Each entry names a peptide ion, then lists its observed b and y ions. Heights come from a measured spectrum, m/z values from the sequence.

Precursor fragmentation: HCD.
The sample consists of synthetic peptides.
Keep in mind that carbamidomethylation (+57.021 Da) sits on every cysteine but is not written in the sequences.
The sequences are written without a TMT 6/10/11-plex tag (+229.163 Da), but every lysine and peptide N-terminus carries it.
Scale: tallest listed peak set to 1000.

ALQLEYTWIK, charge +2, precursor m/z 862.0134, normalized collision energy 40
301.207: 890 (b1); 376.276: 1000 (y1); 414.291: 500 (b2); 489.360: 380 (y2); 542.350: 810 (b3);
655.434: 250 (b4); 675.439: 250 (y3); 776.487: 120 (y4); 784.477: 380 (b5); 939.550: 100 (y5);
947.540: 120 (b6); 1048.588: 100 (b7)

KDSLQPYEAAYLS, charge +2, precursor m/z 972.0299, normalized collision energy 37
219.134: 104 (y2); 564.345: 354 (b6²⁺); 587.428: 125 (b1); 645.877: 437 (b7²⁺); 702.455: 229 (b2);
710.398: 1000 (b8²⁺); 745.916: 583 (b9²⁺); 781.435: 208 (b10²⁺); 789.487: 125 (b3); 902.571: 208 (b4);
1030.630: 563 (b5); 1419.788: 21 (b8)

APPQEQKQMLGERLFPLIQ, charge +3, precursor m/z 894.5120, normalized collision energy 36
147.076: 310 (y1); 260.160: 200 (y2); 301.207: 1000 (b1); 398.260: 90 (b2); 470.297: 170 (y4);
617.366: 30 (y5); 619.369: 90 (b7²⁺); 623.371: 40 (b4); 683.398: 110 (b8²⁺); 748.918: 80 (b9²⁺);
752.414: 60 (b5); 805.460: 80 (b10²⁺); 833.971: 20 (b11²⁺); 880.473: 20 (b6); 886.551: 70 (y7);
898.492: 50 (b12²⁺); 901.532: 30 (y13²⁺); 965.561: 50 (y14²⁺); 976.543: 20 (b13²⁺); 1015.594: 20 (y8);
1030.082: 40 (y15²⁺); 1033.085: 20 (b14²⁺); 1072.615: 80 (y9); 1094.111: 30 (y16²⁺); 1106.619: 50 (b15²⁺);
1142.638: 120 (y17²⁺); 1155.146: 10 (b16²⁺); 1185.699: 60 (y10); 1191.164: 470 (y18²⁺); 1211.688: 60 (b17²⁺);
1268.230: 20 (b18²⁺); 1316.740: 60 (y11); 1444.798: 50 (y12)

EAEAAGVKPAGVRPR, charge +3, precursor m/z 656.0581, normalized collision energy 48
175.119: 410 (y1); 272.172: 580 (y2); 359.213: 1000 (b1); 428.273: 100 (y3); 430.250: 510 (b2);
555.359: 100 (y8²⁺); 559.292: 910 (b3); 584.363: 60 (y5); 607.861: 370 (b8²⁺); 630.330: 690 (b4);
691.906: 80 (b10²⁺); 701.367: 440 (b5); 720.417: 100 (b11²⁺); 752.453: 180 (y7); 758.388: 810 (b6);
768.962: 80 (y13²⁺); 804.481: 70 (y14²⁺); 857.457: 280 (b7); 896.528: 70 (b14²⁺); 1109.710: 80 (y8)

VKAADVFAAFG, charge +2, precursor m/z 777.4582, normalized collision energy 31
223.108: 120 (y2); 294.145: 20 (y3); 329.239: 20 (b1); 472.302: 460 (b5²⁺); 521.837: 260 (b6²⁺);
595.371: 510 (b7²⁺); 630.889: 1000 (b8²⁺); 666.408: 950 (b9²⁺); 686.497: 10 (b2); 739.942: 90 (b10²⁺);
943.598: 40 (b5); 1042.666: 30 (b6); 1189.734: 20 (b7); 1260.772: 20 (b8); 1331.809: 20 (b9)

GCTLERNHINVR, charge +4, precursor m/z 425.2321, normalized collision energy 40
175.119: 840 (y1); 274.187: 210 (y2); 287.192: 350 (b1); 319.690: 40 (y5²⁺); 376.712: 10 (y6²⁺);
388.230: 1000 (y3); 447.222: 400 (b2); 454.762: 60 (y7²⁺); 473.753: 500 (b6²⁺); 501.314: 410 (y4);
519.284: 120 (y8²⁺); 530.774: 500 (b7²⁺); 548.270: 330 (b3); 575.826: 110 (y9²⁺); 599.303: 110 (b8²⁺);
626.349: 50 (y10²⁺); 638.373: 90 (y5); 661.354: 140 (b4); 706.365: 20 (y11²⁺); 752.416: 90 (y6);
762.401: 50 (b11²⁺); 790.397: 160 (b5); 946.498: 10 (b6); 1060.541: 70 (b7)

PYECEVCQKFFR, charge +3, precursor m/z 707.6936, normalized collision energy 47
175.119: 1000 (y1); 322.187: 210 (y2); 327.223: 60 (b1); 469.256: 150 (y3); 490.286: 460 (b2);
557.805: 30 (y6²⁺); 607.339: 40 (y7²⁺); 619.329: 630 (b3); 779.360: 210 (b4); 826.514: 40 (y4);
908.402: 320 (b5); 954.572: 30 (y5); 1007.471: 70 (b6); 1114.603: 60 (y6); 1167.501: 30 (b7);
1213.671: 50 (y7); 1342.714: 40 (y8); 1502.745: 20 (y9); 1631.787: 20 (y10)

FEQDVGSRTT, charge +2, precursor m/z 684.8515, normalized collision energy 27
221.113: 30 (y2); 377.239: 60 (b1); 506.281: 110 (b2); 521.268: 50 (y5); 574.799: 230 (b8²⁺);
620.336: 830 (y6); 625.322: 120 (b9²⁺); 634.340: 380 (b3); 735.363: 30 (y7); 749.367: 1000 (b4);
848.435: 130 (b5); 863.422: 110 (y8); 905.457: 50 (b6); 992.489: 140 (b7)

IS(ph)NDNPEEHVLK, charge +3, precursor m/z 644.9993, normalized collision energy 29
343.254: 120 (b1); 363.247: 250 (y4²⁺); 376.276: 390 (y1); 427.768: 90 (y5²⁺); 489.360: 1000 (y2);
510.253: 20 (b2); 540.816: 150 (y7²⁺); 588.428: 470 (y3); 597.838: 220 (y8²⁺); 624.296: 240 (b3);
673.285: 320 (b9²⁺); 712.373: 40 (y10²⁺); 722.819: 150 (b10²⁺); 725.487: 170 (y4); 739.323: 100 (b4);
779.361: 20 (b11²⁺); 853.365: 210 (b5); 854.530: 80 (y5); 983.572: 30 (y6); 1079.461: 40 (b7);
1208.503: 120 (b8)

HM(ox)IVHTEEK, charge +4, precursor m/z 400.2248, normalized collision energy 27
184.118: 380 (b1²⁺); 257.636: 200 (b2²⁺); 314.178: 130 (b3²⁺); 322.179: 130 (b6³⁺); 365.194: 150 (b7³⁺);
367.229: 560 (b1); 376.276: 800 (y1); 432.242: 320 (b5²⁺); 436.737: 220 (y5²⁺); 482.765: 120 (b6²⁺);
486.272: 130 (y6²⁺); 505.318: 1000 (y2); 542.814: 90 (y7²⁺); 547.287: 110 (b7²⁺); 616.331: 220 (y8²⁺);
634.361: 360 (y3); 726.417: 200 (b4); 735.409: 120 (y4)

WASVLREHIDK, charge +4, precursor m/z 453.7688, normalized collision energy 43
371.226: 50 (y4²⁺); 376.276: 1000 (y1); 416.250: 230 (b1); 471.790: 340 (b6²⁺); 487.287: 270 (b2);
491.303: 860 (y2); 513.798: 40 (y6²⁺); 536.311: 250 (b7²⁺); 570.340: 90 (y7²⁺); 574.319: 250 (b3);
604.387: 130 (y3); 604.841: 180 (b8²⁺); 619.875: 30 (y8²⁺); 663.391: 30 (y9²⁺); 673.387: 110 (b4);
698.909: 40 (y10²⁺); 741.446: 20 (y4); 786.471: 60 (b5); 1026.589: 30 (y6); 1071.615: 20 (b7)

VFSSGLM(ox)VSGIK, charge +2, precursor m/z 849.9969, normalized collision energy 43
329.239: 1000 (b1); 376.276: 840 (y1); 476.307: 420 (b2); 489.360: 140 (y2); 546.381: 380 (y3);
563.339: 300 (b3); 633.413: 410 (y4); 650.371: 200 (b4); 707.393: 380 (b5); 732.482: 150 (y5);
820.477: 290 (b6); 967.512: 20 (b7)

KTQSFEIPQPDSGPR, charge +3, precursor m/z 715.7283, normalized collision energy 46
175.119: 130 (y1); 272.172: 70 (y2); 294.218: 50 (b1²⁺); 329.193: 100 (y3); 344.742: 70 (b2²⁺);
408.771: 280 (b3²⁺); 416.225: 1000 (y4); 452.287: 400 (b4²⁺); 525.821: 200 (b5²⁺); 531.252: 50 (y5);
587.428: 120 (b1); 590.342: 300 (b6²⁺); 628.305: 200 (y6); 646.884: 20 (b7²⁺); 688.476: 30 (b2);
756.363: 30 (y7); 816.534: 50 (b3); 853.416: 220 (y8); 903.566: 60 (b4); 966.500: 40 (y9);
1050.635: 40 (b5); 1095.543: 10 (y10); 1179.677: 50 (b6)

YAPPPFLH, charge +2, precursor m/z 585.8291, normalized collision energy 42
156.077: 750 (y1); 269.161: 90 (y2); 393.234: 220 (b1); 464.271: 1000 (b2); 513.282: 20 (y4);
561.323: 140 (b3); 610.335: 30 (y5); 707.388: 10 (y6); 902.497: 20 (b6)